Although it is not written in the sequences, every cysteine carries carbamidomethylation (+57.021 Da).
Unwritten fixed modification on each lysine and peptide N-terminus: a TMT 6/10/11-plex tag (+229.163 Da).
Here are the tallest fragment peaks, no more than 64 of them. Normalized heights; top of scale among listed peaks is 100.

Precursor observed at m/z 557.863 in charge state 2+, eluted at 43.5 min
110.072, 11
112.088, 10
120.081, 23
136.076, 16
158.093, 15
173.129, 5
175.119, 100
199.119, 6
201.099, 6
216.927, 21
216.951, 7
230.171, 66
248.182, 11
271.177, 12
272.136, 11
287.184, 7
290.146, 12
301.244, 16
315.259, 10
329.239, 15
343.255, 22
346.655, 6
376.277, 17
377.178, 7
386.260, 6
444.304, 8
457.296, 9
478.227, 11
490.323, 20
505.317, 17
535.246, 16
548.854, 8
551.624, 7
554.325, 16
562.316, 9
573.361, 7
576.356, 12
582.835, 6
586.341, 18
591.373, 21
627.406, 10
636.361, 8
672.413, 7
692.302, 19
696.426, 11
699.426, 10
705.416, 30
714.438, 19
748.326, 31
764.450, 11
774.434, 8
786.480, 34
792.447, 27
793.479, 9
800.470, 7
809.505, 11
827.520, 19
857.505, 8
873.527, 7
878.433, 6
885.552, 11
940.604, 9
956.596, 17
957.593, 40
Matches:
- VGAVASLIR | high, 99%
Molecular formula: C47[13C]4H92N13[15N]O13
Explained intensity: 37%
Cleavages seen: 7 of 8
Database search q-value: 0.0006
Neutral mass: 1113.711 Da
Residues the ladder does not order: V4-A5
Assigned peaks:
110.072, 11 ?
112.088, 10 imm. R-17
120.081, 23 ?
136.076, 16 ?
158.093, 15 y1-17
173.129, 5 ?
175.119, 100 y1
199.119, 6 ?
201.099, 6 ?
216.927, 21 ?
216.951, 7 ?
230.171, 66 intact tag
248.182, 11 ?
271.177, 12 y2-17
272.136, 11 ?
287.184, 7 ?
290.146, 12 ?
301.244, 16 a1
315.259, 10 ?
329.239, 15 b1
343.255, 22 ?
346.655, 6 ?
376.277, 17 ?
377.178, 7 ?
386.260, 6 b2
444.304, 8 ?
457.296, 9 b3
478.227, 11 ?
490.323, 20 ?
505.317, 17 ?
535.246, 16 ?
548.854, 8 parent-18(2+)
551.624, 7 ?
554.325, 16 ?
562.316, 9 ?
573.361, 7 ?
576.356, 12 ?
582.835, 6 ?
586.341, 18 ?
591.373, 21 ?
627.406, 10 b5
636.361, 8 ?
672.413, 7 ?
692.302, 19 ?
696.426, 11 b6-18
699.426, 10 ?
705.416, 30 ?
714.438, 19 b6
748.326, 31 ?
764.450, 11 ?
774.434, 8 ?
786.480, 34 y8
792.447, 27 ?
793.479, 9 ?
800.470, 7 ?
809.505, 11 b7-18
827.520, 19 b7
857.505, 8 ?
873.527, 7 ?
878.433, 6 ?
885.552, 11 ?
940.604, 9 b8
956.596, 17 ?
957.593, 40 ?

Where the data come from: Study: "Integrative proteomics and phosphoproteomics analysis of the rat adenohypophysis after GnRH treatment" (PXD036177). The sample was sourced from Rattus norvegicus. Experimental condition: material: adenohypophysis; multiplexed conditions: negative control and GnRH (gonadorelin) treated. Enzyme used for proteolysis: trypsin. Run on Q Exactive HF, fragmented with HCD.